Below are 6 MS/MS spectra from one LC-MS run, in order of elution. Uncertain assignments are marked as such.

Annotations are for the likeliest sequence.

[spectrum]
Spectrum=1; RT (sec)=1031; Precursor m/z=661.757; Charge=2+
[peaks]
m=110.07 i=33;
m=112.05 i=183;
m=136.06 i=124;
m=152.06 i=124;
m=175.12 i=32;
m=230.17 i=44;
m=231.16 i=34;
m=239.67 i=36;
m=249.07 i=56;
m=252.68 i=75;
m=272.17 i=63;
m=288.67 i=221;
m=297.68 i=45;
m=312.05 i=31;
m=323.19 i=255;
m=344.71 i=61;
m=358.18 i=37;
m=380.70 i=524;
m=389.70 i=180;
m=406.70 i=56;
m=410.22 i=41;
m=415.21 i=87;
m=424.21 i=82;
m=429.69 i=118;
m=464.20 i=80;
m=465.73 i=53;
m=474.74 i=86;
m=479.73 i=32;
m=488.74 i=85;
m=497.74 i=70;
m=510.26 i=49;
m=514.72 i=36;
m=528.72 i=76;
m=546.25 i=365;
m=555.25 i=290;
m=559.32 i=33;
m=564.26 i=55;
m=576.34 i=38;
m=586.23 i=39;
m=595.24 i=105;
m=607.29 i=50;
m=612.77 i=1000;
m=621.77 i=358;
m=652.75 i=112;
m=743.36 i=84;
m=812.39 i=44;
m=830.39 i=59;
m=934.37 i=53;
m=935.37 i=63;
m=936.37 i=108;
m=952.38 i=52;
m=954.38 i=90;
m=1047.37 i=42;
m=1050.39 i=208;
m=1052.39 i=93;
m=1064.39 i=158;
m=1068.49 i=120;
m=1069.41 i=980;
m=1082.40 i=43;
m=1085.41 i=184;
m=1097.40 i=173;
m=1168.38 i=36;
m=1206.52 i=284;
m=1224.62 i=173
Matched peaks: 249.07 y2; 380.70 b4-H3PO4^2; 424.21 b5-H3PO4^2; 429.69 b4^2; 464.20 b5-H2O^2; 488.74 b6-H3PO4^2; 528.72 b6-H2O^2; 546.25 b7-H3PO4^2; 559.32 b2-NH3; 576.34 b2; 586.23 b7-H2O^2; 595.24 b7^2; 612.77 precursor-H3PO4^2; 652.75 precursor-H2O^2
Proposed sequence: (+304.21)-RDS(+79.97)DSEDD
Est. probability: 0.95
Alternative assignments: none
PTMs: a TMTpro tag on the N-terminus and phosphorylation on S3 | Elemental formula: C41[13C]7H77N12[15N]2O27P | From protein: Phosducin-like protein 3 (Pdcl3, Q8BVF2) | Residues the ladder does not order: R1-D2, S3-D4, S5-E6

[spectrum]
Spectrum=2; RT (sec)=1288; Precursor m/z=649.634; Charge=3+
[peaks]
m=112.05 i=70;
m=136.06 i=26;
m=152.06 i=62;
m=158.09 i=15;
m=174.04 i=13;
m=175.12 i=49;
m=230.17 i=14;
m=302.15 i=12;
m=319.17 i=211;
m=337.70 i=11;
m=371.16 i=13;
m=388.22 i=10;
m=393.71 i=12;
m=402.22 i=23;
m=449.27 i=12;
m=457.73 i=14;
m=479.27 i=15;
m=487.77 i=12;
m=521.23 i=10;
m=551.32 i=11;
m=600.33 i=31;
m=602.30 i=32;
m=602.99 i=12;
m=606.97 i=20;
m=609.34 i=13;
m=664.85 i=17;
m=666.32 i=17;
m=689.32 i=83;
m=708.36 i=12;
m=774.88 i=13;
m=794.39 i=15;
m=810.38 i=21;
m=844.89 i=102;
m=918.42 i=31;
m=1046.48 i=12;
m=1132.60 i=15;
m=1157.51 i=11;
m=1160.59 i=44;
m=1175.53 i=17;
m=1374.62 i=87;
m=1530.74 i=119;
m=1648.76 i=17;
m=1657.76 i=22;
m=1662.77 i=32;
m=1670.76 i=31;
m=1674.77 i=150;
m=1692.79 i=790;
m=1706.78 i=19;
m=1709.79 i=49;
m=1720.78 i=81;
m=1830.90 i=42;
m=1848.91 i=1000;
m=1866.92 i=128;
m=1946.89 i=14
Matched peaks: 158.09 y1-NH3; 175.12 y1; 302.15 y3-NH3; 319.17 y3; 337.70 b4-H3PO4^2; 371.16 internal-PASD; 402.22 b5-H3PO4^2; 449.27 b2; 521.23 y5; 664.85 b11-H3PO4^2; 666.32 y13^2; 689.32 y7; 708.36 b12-H3PO4^2; 794.39 b14-H3PO4^2; 918.42 y10; 1046.48 y11; 1157.51 b8; 1160.59 b9-H3PO4; 1175.53 y12; 1530.74 b13-H3PO4; 1946.89 precursor
Proposed sequence: (+304.21)-SGS(+79.97)REQAGTPASDGSR
Est. probability: 0.90
Alternative assignments: (+304.21)-S(+79.97)GSREQAGTPASDGSR (0.10)
The site of the modification is ambiguous.
PTMs: a TMTpro tag on the N-terminus and phosphorylation on S3 | Elemental formula: C67[13C]7H125N24[15N]2O33P | From protein: Junction-mediating and -regulatory protein (Jmy, Q9QXM1) | Residues the ladder does not order: S1-G2, A7-G8, P10-A11, S12-D13, G14-S15

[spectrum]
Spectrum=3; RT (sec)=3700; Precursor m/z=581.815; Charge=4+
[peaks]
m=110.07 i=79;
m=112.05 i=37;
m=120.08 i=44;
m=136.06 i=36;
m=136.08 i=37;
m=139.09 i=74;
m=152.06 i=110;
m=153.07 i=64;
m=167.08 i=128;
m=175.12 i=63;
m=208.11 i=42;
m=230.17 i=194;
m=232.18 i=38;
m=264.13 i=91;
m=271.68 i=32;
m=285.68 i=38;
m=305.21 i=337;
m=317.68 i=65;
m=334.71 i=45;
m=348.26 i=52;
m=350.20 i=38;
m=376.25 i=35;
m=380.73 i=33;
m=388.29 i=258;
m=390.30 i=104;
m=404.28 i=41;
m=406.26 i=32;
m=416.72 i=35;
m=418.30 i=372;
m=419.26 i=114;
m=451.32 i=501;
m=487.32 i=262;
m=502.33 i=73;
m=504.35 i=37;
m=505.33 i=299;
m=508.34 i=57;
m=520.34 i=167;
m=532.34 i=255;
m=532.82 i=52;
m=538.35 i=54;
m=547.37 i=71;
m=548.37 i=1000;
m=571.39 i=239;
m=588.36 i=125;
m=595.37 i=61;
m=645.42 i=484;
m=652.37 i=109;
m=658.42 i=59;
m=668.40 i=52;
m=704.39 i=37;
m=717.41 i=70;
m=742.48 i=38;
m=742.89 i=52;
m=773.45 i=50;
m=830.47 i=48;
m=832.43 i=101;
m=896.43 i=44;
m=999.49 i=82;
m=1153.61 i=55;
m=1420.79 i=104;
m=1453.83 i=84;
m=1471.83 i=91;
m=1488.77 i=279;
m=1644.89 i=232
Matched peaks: 305.21 whole tag; 390.30 a1; 418.30 b1; 451.32 y1; 487.32 b2-H2O; 502.33 internal-SK(+304.21)-H2O; 505.33 b2; 520.34 internal-SK(+304.21); 548.37 y2; 588.36 b3-CH4SO; 645.42 y3; 652.37 b3; 717.41 b4-CH4SO; 742.48 y4; 742.89 b8-H3PO4^2; 832.43 b5-CH4SO; 896.43 b5
Proposed sequence: (+304.21)-LSM(+15.99)EDSK(+304.21)S(+79.97)PPPK(+304.21)
Est. probability: 0.85
Alternative assignments: (+304.21)-LSM(+15.99)EDS(+79.97)K(+304.21)SPPPK(+304.21) (0.15)
The site of the modification is ambiguous.
PTMs: a TMTpro tag on the N-terminus, oxidation on M3, a TMTpro tag on K7, phosphorylation on S8 and a TMTpro tag on K12 | Elemental formula: C80[13C]21H170N17[15N]6O33PS | From protein: Regulation of nuclear pre-mRNA domain-containing protein 1B (Rprd1b, Q9CSU0) | Residues the ladder does not order: E4-D5, S6-S8

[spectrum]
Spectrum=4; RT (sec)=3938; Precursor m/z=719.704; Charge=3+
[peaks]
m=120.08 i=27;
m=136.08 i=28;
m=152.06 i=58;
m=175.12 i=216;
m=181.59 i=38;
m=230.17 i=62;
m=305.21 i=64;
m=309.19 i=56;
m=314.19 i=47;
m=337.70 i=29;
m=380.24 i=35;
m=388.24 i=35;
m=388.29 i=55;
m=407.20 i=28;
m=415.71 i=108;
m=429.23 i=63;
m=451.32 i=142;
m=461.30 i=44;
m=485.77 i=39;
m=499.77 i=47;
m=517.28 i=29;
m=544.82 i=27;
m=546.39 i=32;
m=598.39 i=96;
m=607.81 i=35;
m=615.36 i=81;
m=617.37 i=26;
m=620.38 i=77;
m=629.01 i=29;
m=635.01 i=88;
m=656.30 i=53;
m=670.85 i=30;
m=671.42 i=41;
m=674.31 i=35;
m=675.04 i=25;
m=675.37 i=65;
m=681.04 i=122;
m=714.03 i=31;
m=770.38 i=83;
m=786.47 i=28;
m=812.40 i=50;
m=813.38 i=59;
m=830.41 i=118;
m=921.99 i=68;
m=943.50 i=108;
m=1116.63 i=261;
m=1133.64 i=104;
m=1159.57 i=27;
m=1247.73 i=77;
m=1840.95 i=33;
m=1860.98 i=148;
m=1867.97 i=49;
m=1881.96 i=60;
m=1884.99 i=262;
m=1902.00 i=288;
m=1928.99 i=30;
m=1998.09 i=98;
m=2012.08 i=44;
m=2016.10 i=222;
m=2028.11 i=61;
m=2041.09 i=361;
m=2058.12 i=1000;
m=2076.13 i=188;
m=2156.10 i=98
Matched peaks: 175.12 y1; 305.21 whole tag; 309.19 b3-H3PO4^2; 314.19 y2-NH3; 337.70 b4-H3PO4^2; 388.24 y3; 407.20 y7-NH3^2; 415.71 y7^2; 499.77 b6^2; 517.28 y4; 607.81 b8^2; 615.36 b9-H3PO4^2; 617.37 b3-H3PO4; 656.30 internal-PSEEGR; 714.03 precursor-NH3^3; 812.40 y7-H2O; 813.38 y7-NH3; 830.41 y7; 943.50 y8; 1116.63 b8-H3PO4; 1159.57 y10
Proposed sequence: (+304.21)-RSS(+79.97)GLISELPSEEGRR
Est. probability: 0.50
Alternative assignments: (+304.21)-RS(+79.97)SGLISELPSEEGRR (0.45)
The site of the modification is ambiguous.
From protein: F-actin-uncapping protein LRRC16A (Carmil1, Q6EDY6)

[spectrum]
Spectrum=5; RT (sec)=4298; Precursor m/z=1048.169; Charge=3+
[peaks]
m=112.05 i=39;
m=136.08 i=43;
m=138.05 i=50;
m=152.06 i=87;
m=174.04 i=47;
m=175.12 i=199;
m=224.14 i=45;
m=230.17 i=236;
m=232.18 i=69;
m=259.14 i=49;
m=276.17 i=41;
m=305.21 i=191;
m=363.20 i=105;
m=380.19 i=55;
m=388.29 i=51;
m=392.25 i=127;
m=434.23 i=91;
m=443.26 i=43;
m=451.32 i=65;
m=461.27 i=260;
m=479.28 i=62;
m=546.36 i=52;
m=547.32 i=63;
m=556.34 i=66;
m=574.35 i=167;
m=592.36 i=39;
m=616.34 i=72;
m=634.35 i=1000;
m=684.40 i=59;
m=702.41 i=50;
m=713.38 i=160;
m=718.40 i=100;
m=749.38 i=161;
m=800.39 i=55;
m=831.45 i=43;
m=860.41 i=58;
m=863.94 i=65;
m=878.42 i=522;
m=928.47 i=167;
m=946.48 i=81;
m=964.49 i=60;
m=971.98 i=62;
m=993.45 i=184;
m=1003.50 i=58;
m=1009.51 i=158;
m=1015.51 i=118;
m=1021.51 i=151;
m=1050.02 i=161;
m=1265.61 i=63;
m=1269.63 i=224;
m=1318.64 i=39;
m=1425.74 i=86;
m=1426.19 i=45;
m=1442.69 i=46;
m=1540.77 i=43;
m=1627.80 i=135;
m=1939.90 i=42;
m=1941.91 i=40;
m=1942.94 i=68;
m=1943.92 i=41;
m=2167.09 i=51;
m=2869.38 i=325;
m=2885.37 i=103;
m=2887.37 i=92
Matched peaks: 175.12 y1; 259.14 y2-NH3; 276.17 y2; 305.21 whole tag; 363.20 y3; 392.25 b1; 434.23 y4; 461.27 b2-H3PO4; 547.32 y5; 574.35 b3-H3PO4; 616.34 y6-H2O; 634.35 y6; 702.41 b4-H3PO4; 713.38 y10^2; 749.38 y7; 800.39 b4; 831.45 b5-H3PO4; 860.41 y8-H2O; 863.94 y13^2; 878.42 y8; 928.47 y14^2; 946.48 b6-H3PO4; 971.98 y15^2; 993.45 y9; 1003.50 b7-H3PO4; 1015.51 precursor-H3PO4^3; 1021.51 y16^2; 1050.02 y17^2; 1318.64 b10-H3PO4; 1425.74 y10; 1540.77 y11; 1627.80 y12; 1942.94 y15; 2167.09 b15-H3PO4
Proposed sequence: (+304.21)-SS(+79.97)IQEDGVSEVSDK(+304.21)DEDSLASTR
Est. probability: 0.98
Alternative assignments: none
PTMs: a TMTpro tag on the N-terminus, phosphorylation on S2 and a TMTpro tag on K14 | Elemental formula: C113[13C]14H211N30[15N]4O55P | From protein: tRNA methyltransferase 10 homolog C (Trmt10c, Q3UFY8) | Residues the ladder does not order: S2-Q4, E5-D6

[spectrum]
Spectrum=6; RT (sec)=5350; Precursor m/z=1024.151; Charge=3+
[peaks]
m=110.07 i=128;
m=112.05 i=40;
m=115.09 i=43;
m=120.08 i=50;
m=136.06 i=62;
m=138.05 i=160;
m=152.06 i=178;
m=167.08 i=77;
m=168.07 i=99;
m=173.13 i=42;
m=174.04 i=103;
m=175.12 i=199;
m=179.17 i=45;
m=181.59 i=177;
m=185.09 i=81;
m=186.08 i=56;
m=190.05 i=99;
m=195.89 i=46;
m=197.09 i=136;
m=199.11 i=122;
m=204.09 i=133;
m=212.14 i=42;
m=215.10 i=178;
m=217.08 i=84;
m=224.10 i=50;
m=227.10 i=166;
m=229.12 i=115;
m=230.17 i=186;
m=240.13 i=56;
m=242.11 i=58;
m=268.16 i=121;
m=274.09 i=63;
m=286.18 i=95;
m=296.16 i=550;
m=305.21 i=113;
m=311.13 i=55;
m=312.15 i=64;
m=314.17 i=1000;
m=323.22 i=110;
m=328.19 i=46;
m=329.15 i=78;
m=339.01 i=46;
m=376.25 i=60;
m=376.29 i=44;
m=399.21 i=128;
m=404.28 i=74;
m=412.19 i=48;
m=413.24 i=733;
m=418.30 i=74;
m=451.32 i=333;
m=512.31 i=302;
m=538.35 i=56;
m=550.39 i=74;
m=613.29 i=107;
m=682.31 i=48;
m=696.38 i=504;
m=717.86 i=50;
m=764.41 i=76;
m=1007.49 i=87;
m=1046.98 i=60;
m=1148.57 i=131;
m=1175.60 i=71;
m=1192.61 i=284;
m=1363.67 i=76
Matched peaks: 110.07 imm H; 167.08 internal-PS-H2O; 175.12 y1; 185.09 internal-PS; 197.09 b2-H2O; 199.11 internal-EP-CO; 215.10 b2; 224.10 internal-PSG-H2O; 227.10 internal-EP; 229.12 internal-VE; 240.13 internal-PAA; 242.11 internal-PSG; 286.18 a3; 296.16 b3-H2O; 314.17 b3; 328.19 internal-VVE; 329.15 internal-PSGS; 399.21 y3; 413.24 b4; 512.31 b5; 696.38 y6; 1192.61 y12-H3PO4; 1363.67 y14-H3PO4
Proposed sequence: (+42.01)-ATVVVEATEPEPSGSIGNPAASTS(+79.97)PSLSHR
Est. probability: 0.50
Alternative assignments: (+42.01)-ATVVVEATEPEPSGSIGNPAAS(+79.97)TSPSLSHR (0.30); (+42.01)-ATVVVEATEPEPSGSIGNPAAST(+79.97)SPSLSHR (0.10)
The site of the modification is ambiguous.
From protein: Microtubule-associated protein 1B (Map1b, P14873)

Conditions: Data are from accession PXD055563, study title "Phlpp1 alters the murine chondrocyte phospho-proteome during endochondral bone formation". The sample is from Mus musculus. The sample: material: chondrocytes; extract: phosphopeptide enriched (Fe-NTA); fraction: 02. Proteins were cut into peptides with trypsin. The spectra were recorded on Orbitrap Fusion Lumos.